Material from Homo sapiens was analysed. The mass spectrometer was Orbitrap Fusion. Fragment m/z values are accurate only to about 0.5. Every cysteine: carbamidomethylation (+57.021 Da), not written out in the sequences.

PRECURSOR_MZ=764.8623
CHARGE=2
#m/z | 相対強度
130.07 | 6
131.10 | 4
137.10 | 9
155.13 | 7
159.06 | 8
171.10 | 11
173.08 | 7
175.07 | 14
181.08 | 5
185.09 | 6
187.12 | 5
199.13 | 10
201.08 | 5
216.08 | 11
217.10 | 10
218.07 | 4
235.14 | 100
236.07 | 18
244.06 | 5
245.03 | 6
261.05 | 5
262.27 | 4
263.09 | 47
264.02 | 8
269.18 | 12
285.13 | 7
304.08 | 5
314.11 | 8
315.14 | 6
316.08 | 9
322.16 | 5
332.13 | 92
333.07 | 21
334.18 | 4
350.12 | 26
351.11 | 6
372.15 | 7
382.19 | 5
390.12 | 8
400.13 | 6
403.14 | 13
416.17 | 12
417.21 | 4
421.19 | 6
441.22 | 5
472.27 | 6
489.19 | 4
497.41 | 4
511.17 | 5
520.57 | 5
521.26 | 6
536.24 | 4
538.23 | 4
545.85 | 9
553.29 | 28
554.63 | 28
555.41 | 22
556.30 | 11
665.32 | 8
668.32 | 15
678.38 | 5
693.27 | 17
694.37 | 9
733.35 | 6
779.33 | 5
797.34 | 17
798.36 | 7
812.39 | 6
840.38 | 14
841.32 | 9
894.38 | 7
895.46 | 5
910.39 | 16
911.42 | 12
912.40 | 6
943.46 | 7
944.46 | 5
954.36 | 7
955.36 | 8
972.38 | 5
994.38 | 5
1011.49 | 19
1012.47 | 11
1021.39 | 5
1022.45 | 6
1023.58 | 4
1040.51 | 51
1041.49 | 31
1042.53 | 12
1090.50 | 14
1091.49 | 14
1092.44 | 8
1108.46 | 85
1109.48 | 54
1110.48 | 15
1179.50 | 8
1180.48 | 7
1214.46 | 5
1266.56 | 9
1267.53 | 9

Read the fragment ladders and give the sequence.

The precursor ion at m/z 764.8623 carries charge 2+, so its neutral mass is 1527.710 Da.

y ladder, starting at 19.018 for water plus a proton, read from the C-terminus:
y? 155.13: +136.11 = a stretch of undetermined residues
y? 269.18: +114.05 = N
y? 416.17: +146.99 = F
y? 553.29: +137.12 = H
y? 668.32: +115.03 = D
y? 797.34: +129.02 = E
y? 910.39: +113.05 = L/I
y? 1011.49: +101.10 = T
y? 1108.46: +96.97 = P
y? 1179.50: +71.04 = A
y? 1266.56: +87.06 = S
Step from the final y ion to the whole peptide (MH+): 262.16 = maybe D + F, or D + M(+15.99), or M + M, or V + Y; order not shown

b ions: N-terminus first, starting mass one proton (1.007):
b2 263.09: +262.08 = maybe D + F, or D + M(+15.99), or M + M, or V + Y; order not shown
b3 350.12: +87.03 = S
b4 421.19: +71.07 = A

That gives <262.08>SAPTLEDHFN<136.11>; these steps do not settle the rest. Mass does not tell L from I, so L stands for either.

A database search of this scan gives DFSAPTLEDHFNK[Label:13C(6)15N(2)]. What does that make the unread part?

262.08 = DF (calculated 262.095)
136.11 = K[Label:13C(6)15N(2)] (calculated 136.109)
The peptide's calculated mass is 1527.709 Da.

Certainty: 0.99
Annotation: y1 = 155.13 | y2 = 269.18 | y3 = 416.17 | y4 = 553.29 | y5 = 668.32 | y6 = 797.34 | y7 = 910.39 | y8 = 1011.49 | y9 = 1108.46 | y10 = 1179.50 | y11 = 1266.56 | b2 = 263.09 | b3 = 350.12 | b4 = 421.19 | y1-H2O = 137.10 | y4-NH3 = 536.24 | y6-H2O = 779.33 | y8-NH3 = 994.38 | y9-H2O = 1090.50 | b2-H2O = 245.03 | b3-H2O = 332.13 | b4-H2O = 403.14 | a2 = 235.14 | a3 = 322.16 | b3 13C = 351.11 | y3 13C = 417.21 | y6 13C = 798.36 | y8 13C = 1012.47 | y9 13C = 1109.48 | y10 13C = 1180.48 | y11 13C = 1267.53